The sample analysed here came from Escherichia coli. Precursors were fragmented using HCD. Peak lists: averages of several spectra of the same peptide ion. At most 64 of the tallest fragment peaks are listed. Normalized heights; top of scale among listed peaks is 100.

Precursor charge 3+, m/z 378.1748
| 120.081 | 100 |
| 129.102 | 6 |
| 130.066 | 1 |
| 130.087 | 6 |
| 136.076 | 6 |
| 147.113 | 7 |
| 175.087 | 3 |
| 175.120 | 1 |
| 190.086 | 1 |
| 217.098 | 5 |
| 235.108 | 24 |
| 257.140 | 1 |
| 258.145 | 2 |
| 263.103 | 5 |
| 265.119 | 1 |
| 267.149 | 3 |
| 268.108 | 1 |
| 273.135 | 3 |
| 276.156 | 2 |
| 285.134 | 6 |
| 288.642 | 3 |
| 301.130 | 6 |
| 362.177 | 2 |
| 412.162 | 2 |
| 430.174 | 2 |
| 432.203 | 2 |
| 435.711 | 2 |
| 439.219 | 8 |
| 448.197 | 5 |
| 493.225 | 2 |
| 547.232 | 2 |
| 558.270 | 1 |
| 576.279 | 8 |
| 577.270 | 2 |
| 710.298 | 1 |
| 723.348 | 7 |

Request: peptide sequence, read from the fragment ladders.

Since the precursor at m/z 378.1748 has charge 3+, its neutral mass is 1131.503 Da.

y series | from C-terminus | start H2O + H+ (19.018):
y1 147.113: +128.095 = K
y2 276.156: +129.043 = E
y3 439.219: +163.063 = Y
y4 576.279: +137.060 = H
y5 723.348: +147.069 = F
How far from the last y ion to MH+? 409.16 = an unresolved gap

Reading, N- to C-terminus: (409.16 Da)FHYEK (unresolved stretches are given as masses).

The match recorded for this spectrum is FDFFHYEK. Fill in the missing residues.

409.16 Da is FDF, whose residues add up to 409.164.
The whole peptide comes to 1131.503 Da, against 1131.503 measured.

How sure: firm, 99%
Fragment annotation: [(147.113, "y1 +K"), (276.156, "y2 +E"), (439.219, "y3 +Y"), (576.279, "y4 +H"), (288.642, "y4 2+"), (723.348, "y5 +F"), (362.177, "y5 2+"), (435.711, "y6 2+ +F"), (493.225, "y7 2+ +D"), (263.103, "b2 +FD"), (129.102, "y1-H2O"), (130.087, "y1-NH3"), (258.145, "y2-H2O"), (558.270, "y4-H2O"), (235.108, "a2"), (257.140, "internal FH-CO"), (273.135, "internal HY-CO"), (285.134, "internal FH"), (301.130, "internal HY"), (412.162, "internal HYE-H2O"), (430.174, "internal HYE"), (432.203, "internal FFH"), (448.197, "internal FHY"), (547.232, "internal DFFH"), (120.081, "F immonium"), (136.076, "Y immonium")]